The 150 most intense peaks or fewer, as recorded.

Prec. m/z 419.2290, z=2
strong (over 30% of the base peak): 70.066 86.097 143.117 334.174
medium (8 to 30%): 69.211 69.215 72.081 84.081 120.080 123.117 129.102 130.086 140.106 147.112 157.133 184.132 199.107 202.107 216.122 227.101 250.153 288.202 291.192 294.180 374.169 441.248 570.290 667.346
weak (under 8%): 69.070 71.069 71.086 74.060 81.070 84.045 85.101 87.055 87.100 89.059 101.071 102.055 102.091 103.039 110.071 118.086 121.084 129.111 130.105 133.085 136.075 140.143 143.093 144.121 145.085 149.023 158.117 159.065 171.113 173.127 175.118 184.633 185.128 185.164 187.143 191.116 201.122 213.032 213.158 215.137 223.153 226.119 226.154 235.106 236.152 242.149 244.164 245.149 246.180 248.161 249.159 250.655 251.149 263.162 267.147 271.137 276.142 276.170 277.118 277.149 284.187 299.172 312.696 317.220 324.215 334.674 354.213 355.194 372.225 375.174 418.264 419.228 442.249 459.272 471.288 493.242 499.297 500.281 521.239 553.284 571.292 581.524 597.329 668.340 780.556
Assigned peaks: {"70.066": "immonium P", "71.069": "immonium P 13C", "84.045": "immonium E-H2O", "84.081": "immonium K-NH3", "86.097": "immonium L/I", "87.100": "immonium L/I 13C", "102.055": "immonium E", "120.080": "immonium F", "121.084": "immonium F 13C", "129.102": "y1-H2O", "130.086": "y1-NH3", "130.105": "y1-H2O 13C", "143.117": "a2", "144.121": "a2 13C", "147.112": "y1", "171.113": "b2", "199.107": "int(PE-CO)", "227.101": "int(PE)", "250.153": "b3-H2O", "276.170": "y2-H2O", "277.118": "int(EF)", "294.180": "y2", "334.174": "y5++", "334.674": "y5++ 13C", "374.169": "int(PEF)", "375.174": "int(PEF) 13C", "419.228": "p++", "441.248": "y3", "442.249": "y3 13C", "521.239": "int(PEFF)", "570.290": "y4", "571.292": "y4 13C", "667.346": "y5"}
Leading candidate: GLPEFFK
Match probability: 95%
Mods: none; Chemical formula: C42H60N8O10; Error: +0.2 ppm; From protein: glutathione transferase (gstt1a, E7EZ94); Protein positions: 228-234

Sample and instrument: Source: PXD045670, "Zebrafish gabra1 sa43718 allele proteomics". Origin (species): Danio rerio. Experimental condition: material: whole brain homogenate. Protein cleavage by trypsin. MS instrument: Q Exactive.